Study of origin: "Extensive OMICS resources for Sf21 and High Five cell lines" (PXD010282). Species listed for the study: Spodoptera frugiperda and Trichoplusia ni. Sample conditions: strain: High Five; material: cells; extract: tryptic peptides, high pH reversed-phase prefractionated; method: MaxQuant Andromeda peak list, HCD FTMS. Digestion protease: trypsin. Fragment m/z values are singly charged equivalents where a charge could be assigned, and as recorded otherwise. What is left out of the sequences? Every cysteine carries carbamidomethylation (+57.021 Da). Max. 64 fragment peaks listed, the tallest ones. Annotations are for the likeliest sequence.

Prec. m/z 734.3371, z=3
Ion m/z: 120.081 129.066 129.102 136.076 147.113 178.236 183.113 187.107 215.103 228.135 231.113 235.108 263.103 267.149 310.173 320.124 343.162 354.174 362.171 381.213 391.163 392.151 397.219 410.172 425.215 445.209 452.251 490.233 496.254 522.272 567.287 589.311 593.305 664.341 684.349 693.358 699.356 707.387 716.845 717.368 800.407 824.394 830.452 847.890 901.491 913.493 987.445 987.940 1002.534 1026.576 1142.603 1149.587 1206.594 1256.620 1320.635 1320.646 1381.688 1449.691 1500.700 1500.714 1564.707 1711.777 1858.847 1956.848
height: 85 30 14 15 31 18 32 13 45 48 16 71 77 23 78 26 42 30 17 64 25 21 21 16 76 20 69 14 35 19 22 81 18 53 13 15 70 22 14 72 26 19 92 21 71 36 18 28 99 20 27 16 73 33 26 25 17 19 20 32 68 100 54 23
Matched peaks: 120.081 is Imm-F; 129.066 is b2+; 129.102 is y1-H2O+; 136.076 is Imm-Y; 147.113 is y1+; 187.107 is internal VD-CO; 215.103 is internal VD; 228.135 is b3+; 235.108 is internal AY; 263.103 is internal DF; 310.173 is y2+; 343.162 is b4+; 362.171 is internal VDF; 381.213 is y3+; 410.172 is internal DFF; 452.251 is y4+; 490.233 is b5+; 589.311 is y5+; 717.368 is y6+; 830.452 is y7+; 901.491 is y8+; 987.445 is y17++; 987.940 is y17++ M+1; 1002.534 is y9+; 1142.603 is y11-CH4SO+; 1206.594 is y11+; 1320.635 is y12+; 1449.691 is y13+; 1500.714 is y14-CH4SO+; 1564.707 is y14+; 1711.777 is y15+; 1858.847 is y16+; 1956.848 is y17-NH3+
Proposed peptides:
* GAVDFFDENGM(+15.99)TALQHAAYK (99%)
Mods: oxidation on M11; Molecular formula: C97H141N25O32S; Precursor error: -0.0 ppm; Cleavages seen: 17 of 19; Source protein: Ankyrin repeat and MYND domain-containing protein 2 (LOC113491766, A0A7E5V8W6); Location: 36-55; Taxon: Trichoplusia ni; Precursor neutral mass: 2199.989 Da